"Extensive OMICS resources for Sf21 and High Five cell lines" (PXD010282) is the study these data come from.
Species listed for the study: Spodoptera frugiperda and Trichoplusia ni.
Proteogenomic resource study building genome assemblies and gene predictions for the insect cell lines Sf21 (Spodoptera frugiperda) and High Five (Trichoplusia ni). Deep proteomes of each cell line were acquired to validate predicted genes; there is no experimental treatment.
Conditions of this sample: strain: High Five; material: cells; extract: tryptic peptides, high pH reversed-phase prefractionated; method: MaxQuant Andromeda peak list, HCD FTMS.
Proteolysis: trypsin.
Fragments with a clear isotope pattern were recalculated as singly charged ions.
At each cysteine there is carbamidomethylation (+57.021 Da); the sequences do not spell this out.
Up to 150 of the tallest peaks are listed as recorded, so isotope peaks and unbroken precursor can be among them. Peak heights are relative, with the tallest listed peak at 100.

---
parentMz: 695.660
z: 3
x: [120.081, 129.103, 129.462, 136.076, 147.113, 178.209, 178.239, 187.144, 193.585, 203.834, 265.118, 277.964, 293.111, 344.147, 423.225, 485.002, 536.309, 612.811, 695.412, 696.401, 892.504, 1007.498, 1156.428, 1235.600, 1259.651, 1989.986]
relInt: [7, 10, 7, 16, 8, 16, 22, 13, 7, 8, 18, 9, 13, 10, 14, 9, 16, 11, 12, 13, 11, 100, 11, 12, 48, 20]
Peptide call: YESQVDENIDDLQIFEK
Probability correct: 0.90
Runners-up: n/a
Chemical formula: C91H137N21O35
Calculated mass: 2083.9586 Da
Explained intensity: 48%
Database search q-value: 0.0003
Protein match: Cartilage-associated protein-like (LOC113496507, A0A7E5VTT1)
Organism: Trichoplusia ni
Annotation:
1007.50  y8
265.12  a2
136.08  imm Y
536.31  y4
423.23  y3
293.11  b2
129.10  y1-18
344.15  int(VDE)
147.11  y1
120.08  imm F